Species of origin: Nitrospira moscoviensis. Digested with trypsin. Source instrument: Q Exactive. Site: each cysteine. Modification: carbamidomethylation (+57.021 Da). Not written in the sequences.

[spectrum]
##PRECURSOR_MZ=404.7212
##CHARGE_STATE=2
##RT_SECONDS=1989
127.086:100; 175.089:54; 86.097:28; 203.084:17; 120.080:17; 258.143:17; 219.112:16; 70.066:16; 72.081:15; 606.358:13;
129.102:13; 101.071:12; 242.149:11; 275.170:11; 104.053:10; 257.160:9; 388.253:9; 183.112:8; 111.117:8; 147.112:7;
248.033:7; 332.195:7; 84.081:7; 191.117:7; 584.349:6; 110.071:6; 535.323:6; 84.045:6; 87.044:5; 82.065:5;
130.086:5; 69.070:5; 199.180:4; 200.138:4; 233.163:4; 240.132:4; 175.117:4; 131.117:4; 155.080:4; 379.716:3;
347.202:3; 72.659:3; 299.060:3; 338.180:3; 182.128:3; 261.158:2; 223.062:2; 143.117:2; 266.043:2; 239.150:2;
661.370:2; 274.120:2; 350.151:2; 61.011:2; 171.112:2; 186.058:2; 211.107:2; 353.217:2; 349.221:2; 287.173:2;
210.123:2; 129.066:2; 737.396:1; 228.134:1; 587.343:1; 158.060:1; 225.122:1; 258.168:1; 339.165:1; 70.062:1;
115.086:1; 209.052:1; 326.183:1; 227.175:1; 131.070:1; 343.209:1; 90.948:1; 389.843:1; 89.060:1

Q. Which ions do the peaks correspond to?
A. 84.045 is immonium Q-NH3, 84.081 is immonium K-NH3, 86.097 is immonium L/I, 101.071 is immonium Q, 104.053 is immonium M, 120.080 is immonium F, 129.102 is y(1)-H2O, 130.086 is y(1)-NH3, 147.112 is y(1), 175.089 is a(2), 203.084 is b(2), 257.160 is y(2)-H2O, 258.143 is y(2)-NH3, 274.120 is b(3), 275.170 is y(2), 332.195 is int AFL, 350.151 is int MAF, 388.253 is y(3), 535.323 is y(4), 606.358 is y(5), 737.396 is y(6)

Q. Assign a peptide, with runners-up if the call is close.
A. AMAFLQK - confident

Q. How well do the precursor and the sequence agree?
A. The m/z should be 404.7229 in theory, so the error is -4.3 ppm.